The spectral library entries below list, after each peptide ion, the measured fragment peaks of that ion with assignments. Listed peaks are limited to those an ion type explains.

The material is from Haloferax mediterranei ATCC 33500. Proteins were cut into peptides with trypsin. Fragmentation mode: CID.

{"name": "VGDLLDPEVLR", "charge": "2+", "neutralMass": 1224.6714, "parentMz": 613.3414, "peakList": {"72.082": [226, "imm(V)"], "157.098": [387, "b2"], "175.119": [300, "y1"], "272.121": [938, "b3"], "288.198": [448, "y2"], "385.211": [408, "b4"], "498.292": [206, "b5"], "535.292": [616, "y9^2"], "728.381": [999, "y6"], "841.463": [696, "y7"]}}
P(correct): 0.99

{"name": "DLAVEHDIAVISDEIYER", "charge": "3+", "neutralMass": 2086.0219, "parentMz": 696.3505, "peakList": {"72.080": [651, "imm(V)"], "86.095": [999, "imm(L/I)"], "175.119": [154, "y1"], "201.122": [173, "a2"], "304.161": [102, "y2"], "346.173": [56, "y5-18^2"], "445.189": [54, "internal-ISDE"], "447.200": [52, "y7-18^2"], "456.206": [59, "y7^2"], "467.225": [127, "y3"], "512.749": [121, "y8^2"], "532.276": [135, "b10^2"], "580.307": [136, "y4"], "709.349": [150, "y5"], "824.377": [260, "y6"], "894.436": [53, "y15^2"], "911.408": [453, "y7"], "964.476": [239, "b9"], "1024.499": [151, "y8"], "1063.532": [220, "b10"]}}
P(correct): 0.99